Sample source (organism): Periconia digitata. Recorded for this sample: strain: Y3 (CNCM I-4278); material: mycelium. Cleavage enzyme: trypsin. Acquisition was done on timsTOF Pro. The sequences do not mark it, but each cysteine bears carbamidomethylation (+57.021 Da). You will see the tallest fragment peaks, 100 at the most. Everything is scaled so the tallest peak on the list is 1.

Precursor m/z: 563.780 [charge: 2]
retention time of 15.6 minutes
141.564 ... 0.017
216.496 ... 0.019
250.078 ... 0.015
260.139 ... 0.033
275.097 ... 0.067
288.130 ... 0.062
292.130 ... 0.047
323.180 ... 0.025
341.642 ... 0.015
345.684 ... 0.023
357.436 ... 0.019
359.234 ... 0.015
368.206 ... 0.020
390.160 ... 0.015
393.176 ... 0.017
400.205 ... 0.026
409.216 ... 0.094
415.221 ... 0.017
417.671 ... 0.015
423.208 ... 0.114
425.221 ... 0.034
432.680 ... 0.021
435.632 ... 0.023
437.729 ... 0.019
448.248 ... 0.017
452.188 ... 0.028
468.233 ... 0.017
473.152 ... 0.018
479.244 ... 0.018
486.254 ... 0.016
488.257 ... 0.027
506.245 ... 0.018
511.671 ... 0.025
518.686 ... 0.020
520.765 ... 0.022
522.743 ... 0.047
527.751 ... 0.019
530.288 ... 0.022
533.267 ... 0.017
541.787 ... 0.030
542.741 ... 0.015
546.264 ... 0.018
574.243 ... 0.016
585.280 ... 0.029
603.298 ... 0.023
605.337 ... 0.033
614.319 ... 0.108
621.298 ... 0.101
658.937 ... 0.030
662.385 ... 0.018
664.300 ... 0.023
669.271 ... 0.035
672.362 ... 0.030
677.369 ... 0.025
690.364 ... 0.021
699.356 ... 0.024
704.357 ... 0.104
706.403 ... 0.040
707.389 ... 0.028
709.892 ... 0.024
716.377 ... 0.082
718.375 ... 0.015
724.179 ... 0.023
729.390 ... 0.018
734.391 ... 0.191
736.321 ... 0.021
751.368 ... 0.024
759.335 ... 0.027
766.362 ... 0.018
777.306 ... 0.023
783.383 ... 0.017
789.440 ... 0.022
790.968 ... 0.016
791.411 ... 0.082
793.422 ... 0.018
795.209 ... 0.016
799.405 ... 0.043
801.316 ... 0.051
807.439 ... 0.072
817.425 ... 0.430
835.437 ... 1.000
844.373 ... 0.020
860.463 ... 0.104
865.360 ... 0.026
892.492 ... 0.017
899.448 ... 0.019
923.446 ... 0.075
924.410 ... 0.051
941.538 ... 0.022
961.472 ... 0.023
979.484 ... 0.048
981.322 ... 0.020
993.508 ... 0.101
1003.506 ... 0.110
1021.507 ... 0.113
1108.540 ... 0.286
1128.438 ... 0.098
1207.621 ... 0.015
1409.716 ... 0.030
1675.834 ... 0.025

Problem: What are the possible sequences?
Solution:
#1 EHRPTLTWS (99%)

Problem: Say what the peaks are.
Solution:
* 292.130 = y2
* 393.176 = y3
* 409.216 = b7-H2O++
* 423.208 = b3
* 603.298 = b5-H2O
* 621.298 = b5
* 704.357 = y6
* 716.377 = b6-H2O
* 734.391 = b6
* 807.439 = a7
* 817.425 = b7-H2O
* 835.437 = b7
* 860.463 = y7
* 1003.506 = b8-H2O
* 1021.507 = b8